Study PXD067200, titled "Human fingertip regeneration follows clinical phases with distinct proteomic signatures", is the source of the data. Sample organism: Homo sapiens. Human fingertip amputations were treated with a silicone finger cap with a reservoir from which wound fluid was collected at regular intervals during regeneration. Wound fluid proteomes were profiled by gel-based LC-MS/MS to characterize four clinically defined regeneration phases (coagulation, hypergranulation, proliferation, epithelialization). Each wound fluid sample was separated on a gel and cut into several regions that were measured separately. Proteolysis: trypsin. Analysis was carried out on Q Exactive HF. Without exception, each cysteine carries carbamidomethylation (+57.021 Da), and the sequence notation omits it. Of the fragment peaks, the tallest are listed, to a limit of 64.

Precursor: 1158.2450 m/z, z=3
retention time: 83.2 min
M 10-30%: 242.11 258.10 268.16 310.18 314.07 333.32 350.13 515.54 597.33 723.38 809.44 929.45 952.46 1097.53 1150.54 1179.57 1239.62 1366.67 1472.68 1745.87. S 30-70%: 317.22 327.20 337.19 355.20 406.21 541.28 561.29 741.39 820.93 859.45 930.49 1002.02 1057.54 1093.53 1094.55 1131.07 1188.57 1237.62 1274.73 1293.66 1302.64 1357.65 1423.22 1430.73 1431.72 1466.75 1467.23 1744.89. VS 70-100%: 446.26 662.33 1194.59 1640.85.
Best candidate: WSGPLSLQEVDEQPQHPLHVTYAGAAVDELGK with an M+1 precursor
Reliability: 50%
Alternatives: WSGPLSLQEVDEQ[Deamidated]PQHPLHVTYAGAAVDELGK, 35%; something else, 15%
Protein: Phosphatidylethanolamine-binding protein 1 (PEBP1, P30086)
Location: 8-39
Species: Homo sapiens
Fragment ions (best match): internal-SGP = 242.11; internal-GPL = 268.16; y3 = 317.22; internal-SGPL = 355.20; y4 = 446.26; b5 = 541.28; y5 = 561.29; b7-H2O = 723.38; b7 = 741.39; y16 2+ = 820.93; y9 = 859.45; y10 = 930.49; y19 2+ = 1002.02; y20-NH3 2+ = 1057.54; y11 = 1093.53; b20-NH3 2+ = 1131.07; y22-NH3 2+ = 1179.57; y12 = 1194.59; y23 2+ = 1237.62; y13 = 1293.66; y25-NH3 2+ = 1357.65; y14 = 1430.73; y16 = 1640.85